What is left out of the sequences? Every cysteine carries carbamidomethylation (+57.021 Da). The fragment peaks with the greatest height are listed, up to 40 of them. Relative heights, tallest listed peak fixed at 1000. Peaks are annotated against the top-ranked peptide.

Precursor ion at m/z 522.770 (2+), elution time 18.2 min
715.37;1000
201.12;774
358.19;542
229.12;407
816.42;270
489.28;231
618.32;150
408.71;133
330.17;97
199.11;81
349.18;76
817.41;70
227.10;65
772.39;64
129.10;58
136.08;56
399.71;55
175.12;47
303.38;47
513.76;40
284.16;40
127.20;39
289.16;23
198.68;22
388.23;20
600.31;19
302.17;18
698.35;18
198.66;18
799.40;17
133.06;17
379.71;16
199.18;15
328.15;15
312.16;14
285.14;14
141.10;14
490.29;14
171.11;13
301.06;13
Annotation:
| m/z | ion |
|---|---|
| 171.11 | int. TP-CO |
| 175.12 | y(1) |
| 199.11 | int. TP |
| 201.12 | a(2) |
| 227.10 | int. PE |
| 229.12 | b(2) |
| 289.16 | y(2) |
| 302.17 | a(3) |
| 312.16 | b(3)-H2O |
| 328.15 | int. TPE |
| 330.17 | b(3) |
| 349.18 | y(6)-H2O^2 |
| 358.19 | y(6)^2 |
| 388.23 | y(3) |
| 399.71 | y(7)-H2O^2 |
| 408.71 | y(7)^2 |
| 489.28 | y(4) |
| 513.76 | prec-H2O^2 |
| 600.31 | y(5)-H2O |
| 618.32 | y(5) |
| 698.35 | y(6)-NH3 |
| 715.37 | y(6) |
| 799.40 | y(7)-NH3 |
| 816.42 | y(7) |
Possible sequences: {"DITPETVNR": "99%"}
Chemical formula: C43H73N13O17
Bond coverage: 7 of 8
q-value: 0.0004
Source protein: COP9 signalosome complex subunit 7a (Cops7a, A0A2B4SW80)
Position in protein: 250-258
Measured neutral mass: 1043.525 Da

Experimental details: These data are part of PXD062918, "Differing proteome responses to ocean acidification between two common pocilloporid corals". Sampled organism(s): Stylophora pistillata. Sample conditions: material: whole body tissue; treatment: seawater pCO2 ~480 ppm (control); time: 62 days; medium: seawater at 28 C; method: Q Exactive HF, label-free. For digestion, trypsin was used. Fragmentation | HCD.